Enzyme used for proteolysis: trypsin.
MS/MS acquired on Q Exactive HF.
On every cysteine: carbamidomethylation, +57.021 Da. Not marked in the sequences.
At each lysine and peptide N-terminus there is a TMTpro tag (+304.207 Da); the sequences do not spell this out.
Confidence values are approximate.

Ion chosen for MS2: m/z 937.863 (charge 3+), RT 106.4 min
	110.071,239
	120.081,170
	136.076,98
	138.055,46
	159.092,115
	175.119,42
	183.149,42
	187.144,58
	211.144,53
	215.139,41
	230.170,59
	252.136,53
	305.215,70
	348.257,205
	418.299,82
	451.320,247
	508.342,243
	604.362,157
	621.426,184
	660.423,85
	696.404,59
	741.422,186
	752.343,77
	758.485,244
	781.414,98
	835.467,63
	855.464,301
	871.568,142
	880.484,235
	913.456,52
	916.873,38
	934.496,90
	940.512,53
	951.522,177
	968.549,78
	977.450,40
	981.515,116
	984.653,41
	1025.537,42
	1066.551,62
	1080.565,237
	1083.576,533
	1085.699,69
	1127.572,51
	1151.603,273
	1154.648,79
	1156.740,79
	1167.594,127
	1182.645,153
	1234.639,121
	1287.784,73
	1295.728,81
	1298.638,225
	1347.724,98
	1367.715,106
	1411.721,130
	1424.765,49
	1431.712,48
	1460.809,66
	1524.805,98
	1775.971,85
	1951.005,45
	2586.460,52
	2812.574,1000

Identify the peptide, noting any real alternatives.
{"QNSFVAEAM[Oxidation]LLMATILHLGK": "99%"}

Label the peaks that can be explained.
| m/z | ion |
|---|---|
| 451.32 | y1 |
| 508.34 | y2 |
| 621.43 | y3 |
| 758.49 | y4 |
| 871.57 | y5 |
| 984.65 | y6 |
| 1085.70 | y7 |
| 1156.74 | y8 |
| 1287.78 | y9 |
| 781.41 | b4 |
| 880.48 | b5 |
| 951.52 | b6 |
| 1080.57 | b7 |
| 1151.60 | b8 |
| 1298.64 | b9 |
| 1411.72 | b10 |
| 1524.81 | b11 |
| 934.50 | b6-NH3 |
| 1234.64 | b9-CH4SO |
| 1347.72 | b10-CH4SO |
| 1460.81 | b11-CH4SO |
| 110.07 | imm. H |
| 120.08 | imm. F |
| 305.22 | whole tag |

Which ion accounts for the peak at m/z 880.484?
m/z 880.484 is b5: the first 5 residues (QNSFV), charge 1+.

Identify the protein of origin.
Coatomer subunit beta (Copb1, P23514), residues 578 to 597.

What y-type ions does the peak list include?
y1, y2, y3, y4, y5, y6, y7, y8 and y9.

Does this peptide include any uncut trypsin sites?
Zero missed sites.